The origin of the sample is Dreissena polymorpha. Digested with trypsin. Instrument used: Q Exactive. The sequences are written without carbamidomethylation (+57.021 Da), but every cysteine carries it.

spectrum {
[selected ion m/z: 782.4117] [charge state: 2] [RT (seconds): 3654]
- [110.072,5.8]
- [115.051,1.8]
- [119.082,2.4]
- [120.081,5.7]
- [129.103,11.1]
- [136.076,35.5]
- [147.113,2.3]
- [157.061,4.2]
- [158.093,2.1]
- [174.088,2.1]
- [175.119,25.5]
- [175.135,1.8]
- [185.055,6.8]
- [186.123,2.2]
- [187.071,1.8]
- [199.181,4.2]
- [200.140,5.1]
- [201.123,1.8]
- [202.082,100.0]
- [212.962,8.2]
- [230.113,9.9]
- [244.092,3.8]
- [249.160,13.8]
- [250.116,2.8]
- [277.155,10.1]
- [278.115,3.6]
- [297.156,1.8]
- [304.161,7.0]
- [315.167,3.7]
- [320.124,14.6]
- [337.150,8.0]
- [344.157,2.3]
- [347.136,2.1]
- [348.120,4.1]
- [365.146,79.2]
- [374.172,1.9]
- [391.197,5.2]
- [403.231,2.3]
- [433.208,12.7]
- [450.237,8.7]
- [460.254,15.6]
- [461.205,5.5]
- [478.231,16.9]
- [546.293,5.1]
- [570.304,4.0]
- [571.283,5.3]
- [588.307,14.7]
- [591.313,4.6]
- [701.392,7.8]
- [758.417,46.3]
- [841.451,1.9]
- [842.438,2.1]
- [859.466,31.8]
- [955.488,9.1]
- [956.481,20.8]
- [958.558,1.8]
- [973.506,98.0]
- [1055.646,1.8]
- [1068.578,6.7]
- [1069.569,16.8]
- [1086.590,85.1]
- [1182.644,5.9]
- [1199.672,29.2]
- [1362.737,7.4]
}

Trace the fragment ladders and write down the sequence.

Neutral precursor mass: 1562.809 Da, from m/z 782.4117 at charge 2+.

Series: y; read from: C-terminus; start: water plus a proton (19.018):
y1 175.119: +156.101 = R
y2 304.161: +129.042 = E
y3 403.231: +99.070 = V
y4 460.254: +57.023 = G
y5 588.307: +128.053 = Q
y6 701.392: +113.085 = L/I
y7 758.417: +57.025 = G
y8 859.466: +101.049 = T
y9 973.506: +114.040 = N
y10 1086.590: +113.084 = L/I
y11 1199.672: +113.082 = L/I
y12 1362.737: +163.065 = Y
Whole peptide (MH+) minus the last y ion: 201.08 = a gap, perhaps N + S

For the b series, read from the N-terminus and start from a proton (1.007):
b2 202.082: +201.075 = a gap, perhaps N + S
b3 365.146: +163.064 = Y
b4 478.231: +113.085 = L/I
b5 591.313: +113.082 = L/I

Result: [201.075 Da]YLLNTGLQGVER, incomplete where a mass is shown. L is written for L/I.

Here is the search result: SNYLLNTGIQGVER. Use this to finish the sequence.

SN weighs 201.075, for the gap of 201.075.
Total: 1562.805 Da calculated, 1562.809 Da from the precursor.

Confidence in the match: 0.99
Identified fragments:
136.076,immonium Y
158.093,y1-NH3
174.088,a2
175.119,y1
185.055,b2-NH3
202.082,b2
249.160,YL-CO internal
250.116,NY-CO internal
277.155,YL internal
278.115,NY internal
304.161,y2
337.150,a3
347.136,b3-H2O
348.120,b3-NH3
365.146,b3
391.197,NYL internal
403.231,y3
450.237,a4
460.254,y4
461.205,b4-NH3
478.231,b4
570.304,y5-H2O
571.283,y5-NH3
588.307,y5
591.313,b5
701.392,y6
758.417,y7
841.451,y8-H2O
842.438,y8-NH3
859.466,y8
955.488,y9-H2O
956.481,y9-NH3
973.506,y9
1068.578,y10-H2O
1069.569,y10-NH3
1086.590,y10
1182.644,y11-NH3
1199.672,y11
1362.737,y12